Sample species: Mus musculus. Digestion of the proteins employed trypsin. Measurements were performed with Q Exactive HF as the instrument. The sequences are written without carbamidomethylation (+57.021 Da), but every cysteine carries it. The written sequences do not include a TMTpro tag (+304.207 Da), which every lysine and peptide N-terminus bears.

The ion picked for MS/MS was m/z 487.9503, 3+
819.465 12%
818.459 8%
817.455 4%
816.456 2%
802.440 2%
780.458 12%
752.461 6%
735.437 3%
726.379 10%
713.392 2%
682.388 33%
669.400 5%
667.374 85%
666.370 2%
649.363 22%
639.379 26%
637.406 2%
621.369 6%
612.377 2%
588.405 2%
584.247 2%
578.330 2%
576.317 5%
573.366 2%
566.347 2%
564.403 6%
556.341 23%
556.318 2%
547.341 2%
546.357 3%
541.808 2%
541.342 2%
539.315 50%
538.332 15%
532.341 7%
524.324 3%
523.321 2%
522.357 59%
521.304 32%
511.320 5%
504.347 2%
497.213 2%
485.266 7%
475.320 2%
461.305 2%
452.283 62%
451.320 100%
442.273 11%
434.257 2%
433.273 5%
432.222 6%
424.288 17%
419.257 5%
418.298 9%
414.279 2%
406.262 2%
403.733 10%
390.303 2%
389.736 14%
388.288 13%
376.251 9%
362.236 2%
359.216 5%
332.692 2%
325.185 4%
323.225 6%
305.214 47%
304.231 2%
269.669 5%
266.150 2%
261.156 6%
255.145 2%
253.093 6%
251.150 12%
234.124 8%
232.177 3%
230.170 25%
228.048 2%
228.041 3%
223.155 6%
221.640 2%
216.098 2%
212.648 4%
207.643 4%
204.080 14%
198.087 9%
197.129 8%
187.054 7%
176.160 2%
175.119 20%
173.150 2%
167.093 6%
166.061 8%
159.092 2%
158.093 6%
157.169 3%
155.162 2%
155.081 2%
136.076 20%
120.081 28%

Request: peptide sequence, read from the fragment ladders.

The uncharged mass of the precursor at m/z 487.9503 (3+) is 1460.829 Da.

y series, reading in from the C-terminus, initial value water plus a proton (19.018):
y1 451.320: +432.302 = K(+304.21)
y2 522.357: +71.037 = A
y3 682.388: +160.031 = C(+57.02)
From the end of the y ladder to the whole peptide (MH+): 779.45 = residues left unassigned

We read the b series from the N-terminus, starting from a proton (1.007):
b1 452.283: +451.276 = F with the terminal +304.21
b2 539.315: +87.032 = S
b3 667.374: +128.059 = Q
b4 780.458: +113.084 = L/I
From the end of the b ladder to the whole peptide (MH+, less water): 663.37 = residues left unassigned

The matching sequence is FSQICAK, which has a calculated mass of 1460.831 Da. The masses do not tell L from I, so that choice is not read from the ladders.

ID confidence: 0.99
Assignments: imm. F = 120.081, SQ-H2O internal = 198.087, SQ internal = 216.098, cleaved tag = 305.214, a(1) = 424.288, y(1) = 451.320, b(1) = 452.283, y(2)-H2O = 504.347, a(2) = 511.320, b(2)-H2O = 521.304, y(2) = 522.357, b(2) = 539.315, a(3) = 639.379, b(3)-H2O = 649.363, b(3) = 667.374, y(3) = 682.388, a(4) = 752.461, b(4) = 780.458